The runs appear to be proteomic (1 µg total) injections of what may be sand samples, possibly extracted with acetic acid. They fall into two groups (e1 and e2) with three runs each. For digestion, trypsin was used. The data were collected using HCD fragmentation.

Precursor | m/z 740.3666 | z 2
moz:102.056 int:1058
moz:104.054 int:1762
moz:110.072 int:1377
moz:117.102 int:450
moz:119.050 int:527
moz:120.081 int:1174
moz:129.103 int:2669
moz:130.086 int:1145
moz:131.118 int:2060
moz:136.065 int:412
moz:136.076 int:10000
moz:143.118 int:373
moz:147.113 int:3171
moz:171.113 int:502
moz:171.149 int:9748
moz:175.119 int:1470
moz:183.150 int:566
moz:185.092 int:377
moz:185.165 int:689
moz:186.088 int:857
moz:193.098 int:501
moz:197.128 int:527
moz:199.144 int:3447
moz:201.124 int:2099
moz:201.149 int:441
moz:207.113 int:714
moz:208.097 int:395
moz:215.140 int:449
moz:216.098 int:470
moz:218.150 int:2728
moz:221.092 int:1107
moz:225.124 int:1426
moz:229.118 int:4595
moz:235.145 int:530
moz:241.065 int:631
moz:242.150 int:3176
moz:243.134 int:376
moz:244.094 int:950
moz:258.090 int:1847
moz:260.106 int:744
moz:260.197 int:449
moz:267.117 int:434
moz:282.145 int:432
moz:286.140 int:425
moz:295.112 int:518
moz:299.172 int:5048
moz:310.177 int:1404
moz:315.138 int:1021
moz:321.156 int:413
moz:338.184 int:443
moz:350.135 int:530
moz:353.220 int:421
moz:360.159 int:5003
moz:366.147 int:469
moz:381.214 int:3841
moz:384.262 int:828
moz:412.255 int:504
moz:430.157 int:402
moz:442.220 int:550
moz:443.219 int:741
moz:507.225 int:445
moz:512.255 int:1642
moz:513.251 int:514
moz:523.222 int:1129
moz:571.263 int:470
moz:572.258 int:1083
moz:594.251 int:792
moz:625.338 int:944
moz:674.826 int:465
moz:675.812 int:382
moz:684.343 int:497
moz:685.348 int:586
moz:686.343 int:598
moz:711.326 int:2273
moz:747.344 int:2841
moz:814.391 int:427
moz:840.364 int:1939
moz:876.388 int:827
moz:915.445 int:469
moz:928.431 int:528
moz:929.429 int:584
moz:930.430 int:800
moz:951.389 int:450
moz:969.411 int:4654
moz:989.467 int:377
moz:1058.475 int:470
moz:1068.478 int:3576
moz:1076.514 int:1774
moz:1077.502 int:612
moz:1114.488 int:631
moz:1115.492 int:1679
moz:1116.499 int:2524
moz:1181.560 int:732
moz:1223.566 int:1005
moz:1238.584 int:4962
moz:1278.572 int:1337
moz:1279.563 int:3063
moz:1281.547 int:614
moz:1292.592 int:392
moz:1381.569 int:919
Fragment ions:
immonium E 102.056
immonium Y 136.076
y1 175.119
b2-NH3 225.124
b2 242.150
b3-NH3 282.145
b3 299.172
y2-NH3 321.156
y2 338.184
a4 384.262
b4 412.255
y12-H2O++ 674.826
y6 711.326
y7 840.364
y8 969.411
y9 1068.478
y10 1181.560
y11 1238.584
Assignment: IQGLVEEGCNVYR (0.99)
Modifications: none
Molecular formula: C63H102N18O21S
Calculated monoisotopic mass: 1478.7188 Da
Error: -0.1 ppm
Intensity explained: 31%
Observed mass: 1478.719 Da